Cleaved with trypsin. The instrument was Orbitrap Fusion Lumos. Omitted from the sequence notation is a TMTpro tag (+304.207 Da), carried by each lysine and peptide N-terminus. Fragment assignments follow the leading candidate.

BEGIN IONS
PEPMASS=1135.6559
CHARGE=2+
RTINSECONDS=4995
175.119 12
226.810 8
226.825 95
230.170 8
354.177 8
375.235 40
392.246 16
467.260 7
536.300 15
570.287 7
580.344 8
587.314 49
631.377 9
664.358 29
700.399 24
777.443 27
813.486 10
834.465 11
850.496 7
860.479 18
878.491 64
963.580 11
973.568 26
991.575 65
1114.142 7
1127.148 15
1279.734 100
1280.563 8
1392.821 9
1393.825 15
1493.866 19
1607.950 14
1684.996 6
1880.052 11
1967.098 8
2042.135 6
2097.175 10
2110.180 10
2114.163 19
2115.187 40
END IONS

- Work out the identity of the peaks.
  - 175.12: y(1)
- 375.24: y(3)
- 587.31: y(5)
- 700.40: y(6)
- 813.49: y(7)
- 1279.73: y(11)
- 1392.82: y(12)
- 1493.87: y(13)
- 392.25: b(1)
- 536.30: b(3)
- 664.36: b(4)
- 777.44: b(5)
- 878.49: b(6)
- 991.58: b(7)
- 570.29: y(5)-NH3
- 860.48: b(6)-H2O
- 973.57: b(7)-H2O
- 850.50: a(6)
- 963.58: a(7)
- 1127.15: precursor-NH3^2
- 354.18: int(PQQ)
- 467.26: int(IPQQ)
- 580.34: int(PQQLI)
- 1393.83: y(12) iso1

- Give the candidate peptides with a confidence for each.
  SGSQLTIPQQLILPDTVR [0.99]

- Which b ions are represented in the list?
  b1, b3, b4, b5, b6 and b7.